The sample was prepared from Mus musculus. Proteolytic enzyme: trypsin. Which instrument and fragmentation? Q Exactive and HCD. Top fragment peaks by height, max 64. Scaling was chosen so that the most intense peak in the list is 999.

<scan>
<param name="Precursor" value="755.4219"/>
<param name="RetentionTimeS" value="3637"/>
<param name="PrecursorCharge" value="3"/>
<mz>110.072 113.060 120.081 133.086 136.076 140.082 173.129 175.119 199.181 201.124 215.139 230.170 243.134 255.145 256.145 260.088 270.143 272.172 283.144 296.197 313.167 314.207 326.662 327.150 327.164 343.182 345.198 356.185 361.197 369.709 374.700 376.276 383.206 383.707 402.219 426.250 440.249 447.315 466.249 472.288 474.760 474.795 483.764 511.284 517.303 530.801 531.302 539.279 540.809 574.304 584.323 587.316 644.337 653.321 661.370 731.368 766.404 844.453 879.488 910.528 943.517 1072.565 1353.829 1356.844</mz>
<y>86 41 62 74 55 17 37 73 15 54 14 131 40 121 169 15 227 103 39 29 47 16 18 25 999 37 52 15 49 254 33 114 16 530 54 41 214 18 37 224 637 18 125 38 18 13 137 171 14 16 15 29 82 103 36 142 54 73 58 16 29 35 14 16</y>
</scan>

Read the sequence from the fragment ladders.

Precursor record: m/z 755.4219 | charge 3+ | neutral mass 2263.244 Da.

Start at 19.018 (water plus a proton) and follow the y series from the C-terminus:
y1 175.119: +156.101 = R
y2 272.172: +97.053 = P
y4 472.288: +200.116 = a gap consistent with L/I + S, or T + V
y5 587.316: +115.028 = D
y6 644.337: +57.021 = G
y7 731.368: +87.031 = S
y8 844.453: +113.085 = L/I
y9 943.517: +99.064 = V
y10 1072.565: +129.048 = E
End of the y ladder to MH+: 1191.69 = unidentified residues

b ladder, read from the N-terminal end, beginning with a proton (1.007):
b1 345.198: +344.191 = D with the terminal +229.16
b2 402.219: +57.021 = G
b3 539.279: +137.060 = H
b4 653.321: +114.042 = N
b5 766.404: +113.083 = L/I
b6 879.488: +113.084 = L/I

Joining the ladders at b 879.488 and y 1072.565: 313.21 = unidentified residues

So far the sequence reads (tmt)-DGHNLL[313.21]EVLSGD[200.116]PR, with masses in place of the unread parts. Each L may be isoleucine.

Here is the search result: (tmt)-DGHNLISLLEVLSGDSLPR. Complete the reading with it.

The gap of 313.21 is SLL, calculated 313.200.
The gap of 200.116 is SL, calculated 200.116.
Calculated mass 2263.238 Da; observed 2263.244 Da.

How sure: very strong
Ion assignments:
ion	m/z
immonium H	110.072
internal IS-CO	173.129
y1	175.119
internal IS	201.124
internal LE-CO	215.139
whole tag	230.170
internal LE	243.134
y2-NH3	255.145
internal SGD	260.088
b3(2+)	270.143
y2	272.172
internal LIS-H2O	296.197
internal LIS	314.207
b4(2+)	327.164
b1	345.198
b5-H2O(2+)	374.700
b5(2+)	383.707
b2	402.219
b6(2+)	440.249
y4	472.288
b7-H2O(2+)	474.760
b7(2+)	483.764
a3	511.284
b8-H2O(2+)	531.302
b3	539.279
y11-H2O(2+)	584.323
y5	587.316
y6	644.337
b4	653.321
b10(2+)	661.370
y7	731.368
b5	766.404
y8	844.453
b6	879.488
y9	943.517
y10	1072.565